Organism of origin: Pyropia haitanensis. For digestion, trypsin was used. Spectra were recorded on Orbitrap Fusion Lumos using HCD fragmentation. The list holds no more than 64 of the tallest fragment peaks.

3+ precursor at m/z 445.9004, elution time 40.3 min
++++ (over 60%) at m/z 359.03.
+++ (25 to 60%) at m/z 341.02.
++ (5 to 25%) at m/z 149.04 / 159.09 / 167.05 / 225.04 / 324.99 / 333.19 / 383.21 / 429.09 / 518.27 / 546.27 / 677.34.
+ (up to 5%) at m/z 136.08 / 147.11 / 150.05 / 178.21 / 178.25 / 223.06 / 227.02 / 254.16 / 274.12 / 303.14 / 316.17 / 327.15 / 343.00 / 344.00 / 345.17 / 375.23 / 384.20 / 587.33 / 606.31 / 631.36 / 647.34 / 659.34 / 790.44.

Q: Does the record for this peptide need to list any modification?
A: The answer is no.

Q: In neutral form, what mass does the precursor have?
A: Neutral mass: 1334.679 Da; formula: (m/z − 1.00728) × 3.

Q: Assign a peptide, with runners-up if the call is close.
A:
#1 RPEYIASWWK: 99%

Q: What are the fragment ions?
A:
136.08 → imm(Y)
147.11 → y1
159.09 → imm(W)
254.16 → b2
316.17 → y2-NH3
333.19 → y2
383.21 → b3
518.27 → a4
546.27 → b4
606.31 → y4
631.36 → a5
659.34 → b5
677.34 → y5
790.44 → y6

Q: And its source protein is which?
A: Uncharacterized protein (I4F81_000865, A0ACC3BJX5, Pyropia yezoensis), residues 246 to 255; the same sequence is also encoded elsewhere (other genes: 3).

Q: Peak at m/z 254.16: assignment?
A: m/z 254.16 = b2; the first 2 residues (RP), charge 1+.